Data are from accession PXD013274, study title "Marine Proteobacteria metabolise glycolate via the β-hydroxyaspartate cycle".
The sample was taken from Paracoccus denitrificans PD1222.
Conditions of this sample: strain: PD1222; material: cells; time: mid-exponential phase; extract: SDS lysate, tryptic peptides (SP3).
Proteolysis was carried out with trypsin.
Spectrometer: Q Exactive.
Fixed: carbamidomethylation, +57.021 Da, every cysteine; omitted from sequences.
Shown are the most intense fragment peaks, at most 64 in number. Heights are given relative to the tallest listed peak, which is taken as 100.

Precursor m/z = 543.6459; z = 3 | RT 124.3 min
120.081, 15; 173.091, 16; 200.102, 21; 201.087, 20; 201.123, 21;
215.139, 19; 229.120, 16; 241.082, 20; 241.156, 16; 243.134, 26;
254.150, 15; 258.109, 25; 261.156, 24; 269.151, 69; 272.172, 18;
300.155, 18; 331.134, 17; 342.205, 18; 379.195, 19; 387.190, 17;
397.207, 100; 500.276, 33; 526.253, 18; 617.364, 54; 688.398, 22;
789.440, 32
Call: ISAVELVQTATAALGGK
Match probability: 90%
Molecular formula: C71H125N19O24
Explained intensity: 37%
Cleavages seen: 6 of 16
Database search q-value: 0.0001
From protein: Alanine--tRNA ligase (alaS, A1AZL6)
Position in protein: 835-851
Order not fixed by the main ion series: I1-S2, A3-E5, L6-Q8, T11-L14, G15-K17
Identified fragments:
  617.364 y7
  500.276 b5
  789.440 y9
  261.156 y3
  688.398 y8
  201.123 b2
  300.155 internal AVE
  342.205 internal VEL
  387.190 internal SAVE
  254.150 b3-H2O